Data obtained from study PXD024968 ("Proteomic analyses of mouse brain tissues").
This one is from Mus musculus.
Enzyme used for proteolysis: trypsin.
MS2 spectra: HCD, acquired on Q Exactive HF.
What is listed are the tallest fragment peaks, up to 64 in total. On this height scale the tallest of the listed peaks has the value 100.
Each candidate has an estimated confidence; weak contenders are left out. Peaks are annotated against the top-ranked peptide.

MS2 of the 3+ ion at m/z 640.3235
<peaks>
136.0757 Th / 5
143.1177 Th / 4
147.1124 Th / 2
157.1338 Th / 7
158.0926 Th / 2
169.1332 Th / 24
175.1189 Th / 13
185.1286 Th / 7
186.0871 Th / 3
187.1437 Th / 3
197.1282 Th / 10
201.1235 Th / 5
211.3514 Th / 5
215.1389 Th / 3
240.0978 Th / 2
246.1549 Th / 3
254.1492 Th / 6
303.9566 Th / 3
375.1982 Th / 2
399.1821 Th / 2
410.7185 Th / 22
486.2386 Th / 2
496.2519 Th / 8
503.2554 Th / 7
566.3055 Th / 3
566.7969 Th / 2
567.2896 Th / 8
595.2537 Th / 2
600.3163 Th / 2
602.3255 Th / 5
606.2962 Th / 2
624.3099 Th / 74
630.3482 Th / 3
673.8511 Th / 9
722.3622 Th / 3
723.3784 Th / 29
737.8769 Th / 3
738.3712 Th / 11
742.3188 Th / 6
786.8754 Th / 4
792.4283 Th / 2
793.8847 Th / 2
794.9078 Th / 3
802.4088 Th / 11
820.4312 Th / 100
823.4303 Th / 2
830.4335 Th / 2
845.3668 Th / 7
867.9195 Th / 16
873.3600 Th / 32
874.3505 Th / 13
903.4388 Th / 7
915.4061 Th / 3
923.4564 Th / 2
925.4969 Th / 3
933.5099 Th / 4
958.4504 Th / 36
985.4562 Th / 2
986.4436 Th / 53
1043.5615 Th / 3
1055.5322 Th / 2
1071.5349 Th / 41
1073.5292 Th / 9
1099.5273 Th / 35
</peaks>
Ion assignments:
175.1189,y1
496.2519,y4
567.2896,y5
624.3099,y6
723.3784,y7
820.4312,y8
410.7185,y8 2+
933.5099,y9
738.3712,y13 2+
867.9195,y15 2+
903.4388,y16 2+
185.1286,b2
595.2537,b5
742.3188,b6
873.3600,b7
986.4436,b8
1099.5273,b9
158.0926,y1-NH3
606.2962,y6-H2O
793.8847,y14-NH3 2+
157.1338,a2
845.3668,a7
958.4504,a8
1071.5349,a9
169.1332,int PV-CO
197.1282,int PV
254.1492,int PVG
Suggested sequence: LAMQEFMILPVGASSFR and a sodium ion in place of a proton (+21.982 Da), position not fixed by the fragments
Conf.: 90%
Precursor neutral mass: 1917.949 Da